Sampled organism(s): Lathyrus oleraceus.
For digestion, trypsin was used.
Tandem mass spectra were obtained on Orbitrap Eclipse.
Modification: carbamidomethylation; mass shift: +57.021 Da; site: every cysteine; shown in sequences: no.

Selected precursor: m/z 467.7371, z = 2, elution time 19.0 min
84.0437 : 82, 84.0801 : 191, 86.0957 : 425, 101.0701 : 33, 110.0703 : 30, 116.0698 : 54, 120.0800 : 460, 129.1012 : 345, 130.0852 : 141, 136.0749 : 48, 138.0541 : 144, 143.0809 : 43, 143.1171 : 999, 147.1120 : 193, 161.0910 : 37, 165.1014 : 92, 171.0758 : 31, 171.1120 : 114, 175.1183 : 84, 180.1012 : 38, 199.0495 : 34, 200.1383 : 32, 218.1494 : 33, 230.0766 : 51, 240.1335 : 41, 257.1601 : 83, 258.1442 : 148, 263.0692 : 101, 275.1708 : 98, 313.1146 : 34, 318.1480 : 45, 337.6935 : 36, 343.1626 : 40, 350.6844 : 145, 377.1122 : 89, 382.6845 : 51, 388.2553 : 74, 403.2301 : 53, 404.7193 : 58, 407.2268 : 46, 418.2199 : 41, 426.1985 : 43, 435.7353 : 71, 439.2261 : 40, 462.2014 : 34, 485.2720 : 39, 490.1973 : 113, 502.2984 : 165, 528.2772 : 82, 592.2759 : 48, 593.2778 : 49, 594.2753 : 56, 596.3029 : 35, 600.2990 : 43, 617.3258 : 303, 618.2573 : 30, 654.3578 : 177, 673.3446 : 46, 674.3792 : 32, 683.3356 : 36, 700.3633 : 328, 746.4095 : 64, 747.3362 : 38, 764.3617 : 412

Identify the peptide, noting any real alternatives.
{"GLM[+15.9949]DNLQK": "99%"}

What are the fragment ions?
- imm. Q-NH3, 84.0437
- imm. K-NH3, 84.0801
- imm. L/I, 86.0957
- imm. Q, 101.0701
- y1-H2O, 129.1012
- y1-NH3, 130.0852
- a2, 143.1171
- y1, 147.1120
- b2, 171.1120
- int. DN, 230.0766
- y2-H2O, 257.1601
- y2-NH3, 258.1442
- int. M[+15.9949]D, 263.0692
- y2, 275.1708
- b3, 318.1480
- int. DNL, 343.1626
- y6-CH4SO^2, 350.6844
- int. M[+15.9949]DN, 377.1122
- y6^2, 382.6845
- y3, 388.2553
- y7-CH4SO^2, 407.2268
- p-CH4SO^2, 435.7353
- y7^2, 439.2261
- y4-NH3, 485.2720
- int. LM[+15.9949]DN, 490.1973
- y4, 502.2984
- b6-CH4SO, 596.3029
- y5-NH3, 600.2990
- y5, 617.3258
- y6-CH4SO, 700.3633
- y6-NH3, 747.3362
- y6, 764.3617

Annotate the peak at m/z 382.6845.
What appears at m/z 382.6845 is y6^2, namely the last 6 residues (MDNLQK), charge 2+.